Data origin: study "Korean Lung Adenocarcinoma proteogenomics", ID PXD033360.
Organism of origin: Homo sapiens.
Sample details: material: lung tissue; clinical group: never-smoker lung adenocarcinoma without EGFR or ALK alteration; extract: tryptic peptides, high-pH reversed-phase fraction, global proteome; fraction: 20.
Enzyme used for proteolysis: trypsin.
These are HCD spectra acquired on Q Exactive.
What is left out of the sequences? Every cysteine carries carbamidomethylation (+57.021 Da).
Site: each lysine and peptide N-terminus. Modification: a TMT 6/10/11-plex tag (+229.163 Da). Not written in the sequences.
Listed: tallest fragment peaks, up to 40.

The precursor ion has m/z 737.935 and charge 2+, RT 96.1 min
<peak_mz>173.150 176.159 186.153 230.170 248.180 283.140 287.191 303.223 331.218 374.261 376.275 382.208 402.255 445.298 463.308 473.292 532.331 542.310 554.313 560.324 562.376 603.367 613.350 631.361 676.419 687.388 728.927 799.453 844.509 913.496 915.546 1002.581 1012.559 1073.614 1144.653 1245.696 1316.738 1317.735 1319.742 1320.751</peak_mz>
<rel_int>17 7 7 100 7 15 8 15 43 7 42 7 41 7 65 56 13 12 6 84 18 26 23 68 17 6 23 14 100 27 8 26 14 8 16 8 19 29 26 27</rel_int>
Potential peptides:
- TAASAPANVSK (99%)
Peak identities:
| m/z | ion |
|---|---|
| 230.17 | cleaved tag |
| 283.14 | internal-PAN |
| 303.22 | a1 |
| 331.22 | b1 |
| 374.26 | a2 |
| 376.28 | y1 |
| 382.21 | internal-PANV |
| 402.26 | b2 |
| 445.30 | a3 |
| 463.31 | y2 |
| 473.29 | b3 |
| 532.33 | a4 |
| 542.31 | b4-H2O |
| 560.32 | b4 |
| 562.38 | y3 |
| 603.37 | a5 |
| 613.35 | b5-H2O |
| 631.36 | b5 |
| 676.42 | y4 |
| 728.93 | precursor-H2O^2 |
| 799.45 | b7 |
| 844.51 | y6 |
| 913.50 | b8 |
| 915.55 | y7 |
| 1002.58 | y8 |
| 1012.56 | b9 |
| 1073.61 | y9 |
| 1144.65 | y10 |